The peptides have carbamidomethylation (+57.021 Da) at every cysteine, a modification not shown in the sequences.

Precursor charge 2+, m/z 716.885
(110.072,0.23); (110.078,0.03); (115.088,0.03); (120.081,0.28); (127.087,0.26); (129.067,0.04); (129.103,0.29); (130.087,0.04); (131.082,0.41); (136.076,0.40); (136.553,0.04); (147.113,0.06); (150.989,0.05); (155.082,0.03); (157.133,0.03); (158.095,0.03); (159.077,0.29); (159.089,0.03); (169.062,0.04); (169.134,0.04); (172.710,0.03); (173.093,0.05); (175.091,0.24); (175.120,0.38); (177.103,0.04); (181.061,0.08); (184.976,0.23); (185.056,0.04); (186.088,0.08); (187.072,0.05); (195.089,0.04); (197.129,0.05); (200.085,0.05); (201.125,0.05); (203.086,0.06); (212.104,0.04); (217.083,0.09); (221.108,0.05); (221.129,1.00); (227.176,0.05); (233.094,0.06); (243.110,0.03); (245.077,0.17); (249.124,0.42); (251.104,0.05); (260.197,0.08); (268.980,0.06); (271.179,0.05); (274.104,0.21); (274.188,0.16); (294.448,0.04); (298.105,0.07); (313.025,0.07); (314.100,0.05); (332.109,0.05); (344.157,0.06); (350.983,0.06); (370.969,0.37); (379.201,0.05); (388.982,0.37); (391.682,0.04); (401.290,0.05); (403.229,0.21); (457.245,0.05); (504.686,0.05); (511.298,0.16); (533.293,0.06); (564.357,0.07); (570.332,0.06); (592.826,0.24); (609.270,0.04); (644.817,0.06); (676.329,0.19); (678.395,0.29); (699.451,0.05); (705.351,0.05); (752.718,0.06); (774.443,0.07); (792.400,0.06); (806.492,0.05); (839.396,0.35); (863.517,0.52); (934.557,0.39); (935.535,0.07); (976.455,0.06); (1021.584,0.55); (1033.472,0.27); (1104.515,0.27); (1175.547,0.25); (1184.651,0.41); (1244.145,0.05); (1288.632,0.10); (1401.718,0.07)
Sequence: TFYSAGKNYLLR [high, 99%]
Modified residues: none
Monoisotopic mass: 1431.7510 Da
Share of listed intensity explained: 48%
Neutral mass: 1431.755 Da
Annotation: 120.081 immonium F | 129.067 int. AG | 131.082 int. SA-CO | 136.076 immonium Y | 158.095 y1-NH3+ | 159.077 int. SA | 175.120 y1+ | 221.129 a2+ | 227.176 int. LL | 233.094 int. YS-H2O | 249.124 b2+ | 251.104 int. YS | 271.179 y2-NH3+ | 401.290 y3+ | 511.298 y9++ | 564.357 y4+ | 592.826 y10++ | 609.270 b6-H2O+ | 678.395 y5+ | 806.492 y6+ | 863.517 y7+ | 934.557 y8+ | 1021.584 y9+ | 1184.651 y10+

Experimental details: Taxonomy: Homo sapiens. The method of fragmentation was HCD.